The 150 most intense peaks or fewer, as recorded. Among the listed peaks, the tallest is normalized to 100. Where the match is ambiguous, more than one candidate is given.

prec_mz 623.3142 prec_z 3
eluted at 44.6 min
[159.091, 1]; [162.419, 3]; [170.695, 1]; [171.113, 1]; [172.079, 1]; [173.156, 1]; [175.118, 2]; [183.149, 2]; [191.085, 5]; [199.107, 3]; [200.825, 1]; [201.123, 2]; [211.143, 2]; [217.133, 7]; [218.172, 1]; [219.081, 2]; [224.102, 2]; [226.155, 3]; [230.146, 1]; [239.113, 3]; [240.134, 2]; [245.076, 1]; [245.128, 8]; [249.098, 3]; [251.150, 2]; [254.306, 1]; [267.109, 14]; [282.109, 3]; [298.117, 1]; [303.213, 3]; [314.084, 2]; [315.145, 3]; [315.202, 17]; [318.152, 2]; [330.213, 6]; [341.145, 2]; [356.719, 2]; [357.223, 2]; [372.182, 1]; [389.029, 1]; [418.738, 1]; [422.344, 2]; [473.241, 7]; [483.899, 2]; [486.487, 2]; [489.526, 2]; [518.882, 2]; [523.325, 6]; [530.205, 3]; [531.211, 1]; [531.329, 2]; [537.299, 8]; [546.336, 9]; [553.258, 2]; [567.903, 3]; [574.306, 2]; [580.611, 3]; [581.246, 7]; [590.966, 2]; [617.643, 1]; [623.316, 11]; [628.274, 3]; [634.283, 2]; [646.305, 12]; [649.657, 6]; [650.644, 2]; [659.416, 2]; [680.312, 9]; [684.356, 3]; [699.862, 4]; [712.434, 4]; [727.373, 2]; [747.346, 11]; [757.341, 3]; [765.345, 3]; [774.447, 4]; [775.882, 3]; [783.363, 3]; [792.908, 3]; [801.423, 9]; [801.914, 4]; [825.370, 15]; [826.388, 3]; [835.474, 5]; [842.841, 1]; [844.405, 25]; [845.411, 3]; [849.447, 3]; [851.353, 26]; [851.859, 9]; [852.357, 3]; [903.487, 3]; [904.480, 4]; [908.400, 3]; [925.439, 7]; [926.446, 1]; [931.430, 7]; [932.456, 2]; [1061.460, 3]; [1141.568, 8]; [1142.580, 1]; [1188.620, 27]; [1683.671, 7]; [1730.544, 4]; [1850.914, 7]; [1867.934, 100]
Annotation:
  303.213 y2
  546.336 y4
  659.416 y5
  330.213 y5²⁺
  774.447 y6
  903.487 y7
  537.299 y9²⁺
  1188.620 y10
  801.423 y13²⁺
  267.109 b2
  581.246 b4
  680.312 b5
  783.363 b13²⁺
  699.862 y12-NH3²⁺
  792.908 y13-NH3²⁺
  249.098 b2-H2O
  239.113 a2
  617.643 p-NH3³⁺
  623.316 p³⁺
  1867.934 p
  159.091 Imm-W
Proposed peptide: HEWQVN[Deamidated]GLEDIKDRK
Probability correct: 99%
Intensity explained: 41%
Bonds covered: 9 of 14
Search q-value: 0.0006
Precursor neutral mass: 1866.921 Da

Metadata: This one is from Carassius carassius. Experimental condition: material: brain; extract: phosphopeptides (TiO2 enrichment). The protease used was trypsin. The mass spectrometer was Q Exactive.